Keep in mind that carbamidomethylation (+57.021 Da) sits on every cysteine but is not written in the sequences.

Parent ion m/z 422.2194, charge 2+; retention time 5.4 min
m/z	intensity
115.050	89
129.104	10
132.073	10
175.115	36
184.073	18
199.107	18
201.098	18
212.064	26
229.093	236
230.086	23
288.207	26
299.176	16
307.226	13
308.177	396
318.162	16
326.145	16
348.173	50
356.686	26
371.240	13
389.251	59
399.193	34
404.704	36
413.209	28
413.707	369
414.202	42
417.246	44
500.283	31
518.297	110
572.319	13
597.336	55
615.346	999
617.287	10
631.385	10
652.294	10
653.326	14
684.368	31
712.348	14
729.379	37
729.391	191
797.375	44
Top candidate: GGNPETIR - firm, 99%
Elemental formula: C34H58N12O13 | Error: -0.5 ppm | Intensity explained: 84% | Neutral mass: 842.424 Da
Fragment assignments: y5 (615.346); y5²⁺ (308.177); precursor-NH3²⁺ (413.707); b3 (229.093); y6 (729.391); y4 (518.297); b2 (115.050); y3 (389.251); y5-H2O (597.336); y4-H2O (500.283); precursor-H2O²⁺ (413.209); b3-NH3 (212.064); y2 (288.207); y6-NH3²⁺ (356.686); a3 (201.098); y5-H2O²⁺ (299.176); b4 (326.145); y3-H2O (371.240); b7-NH3 (652.294)

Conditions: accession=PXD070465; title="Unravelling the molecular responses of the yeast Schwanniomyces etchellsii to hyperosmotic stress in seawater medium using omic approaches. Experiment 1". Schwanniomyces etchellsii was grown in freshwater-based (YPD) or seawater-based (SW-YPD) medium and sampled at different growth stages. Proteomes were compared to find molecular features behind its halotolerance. Sample details: organism: Schwanniomyces etchellsii; strain: CECT 11406; material: yeast cells. The proteins had been digested by trypsin. Acquisition instrument: TripleTOF 6600+.